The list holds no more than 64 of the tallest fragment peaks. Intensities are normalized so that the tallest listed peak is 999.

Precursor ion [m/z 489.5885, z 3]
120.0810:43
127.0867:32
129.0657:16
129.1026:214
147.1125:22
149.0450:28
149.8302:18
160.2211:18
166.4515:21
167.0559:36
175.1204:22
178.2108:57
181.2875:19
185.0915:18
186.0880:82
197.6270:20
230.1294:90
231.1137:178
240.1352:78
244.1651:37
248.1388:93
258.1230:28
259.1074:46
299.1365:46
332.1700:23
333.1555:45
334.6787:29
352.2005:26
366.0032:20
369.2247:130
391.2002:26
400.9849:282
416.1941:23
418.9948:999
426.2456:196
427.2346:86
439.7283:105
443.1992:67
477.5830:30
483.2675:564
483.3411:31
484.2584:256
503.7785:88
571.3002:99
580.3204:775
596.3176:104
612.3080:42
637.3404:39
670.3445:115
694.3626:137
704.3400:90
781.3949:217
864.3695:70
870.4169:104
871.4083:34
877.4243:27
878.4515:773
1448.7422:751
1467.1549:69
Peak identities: y1 = 175.1204, y3 = 369.2247, y4 = 426.2456, y5 = 483.2675, y6 = 580.3204, y7 = 637.3404, y8 = 694.3626, y9 = 781.3949, y9^2 = 391.2002, y10 = 878.4515, y10^2 = 439.7283, y11^2 = 503.7785, y13^2 = 596.3176, b3 = 333.1555, y3-NH3 = 352.2005, b2-H2O = 258.1230, b2-NH3 = 259.1074, b4-H2O = 443.1992, b5-H2O = 571.3002, b6-H2O^2 = 334.6787, b9-NH3 = 870.4169, a2 = 248.1388, int. PS = 185.0915, int. GQ = 186.0880, int. PSGG = 299.1365, immonium F = 120.0810
Candidate peptides:
- QFGQKPSGGPGGPPR (0.99)
PTMs: none; Formula: C64H99N21O19; Calculated monoisotopic mass: 1465.7426 Da; Precursor error: +0.7 ppm; Bond coverage: 12 of 14; Protein: Hrp65 protein-like (LOC113497793, A0A7E5VYF5); Taxon: Trichoplusia ni; Order not fixed by the main ion series: Q1-F2

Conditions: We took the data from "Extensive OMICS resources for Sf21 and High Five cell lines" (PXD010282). The study's record names Spodoptera frugiperda and Trichoplusia ni. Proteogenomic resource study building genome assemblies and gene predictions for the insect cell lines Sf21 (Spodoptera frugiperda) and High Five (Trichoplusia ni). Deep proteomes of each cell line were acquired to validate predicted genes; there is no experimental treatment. Sample conditions: strain: High Five; material: cells; extract: tryptic peptides, high pH reversed-phase prefractionated; method: MaxQuant Andromeda peak list, HCD FTMS. The peptides come from proteins digested with trypsin. These are deconvoluted peaks, so an ion of higher charge, the precursor included, can appear at its 1+ m/z.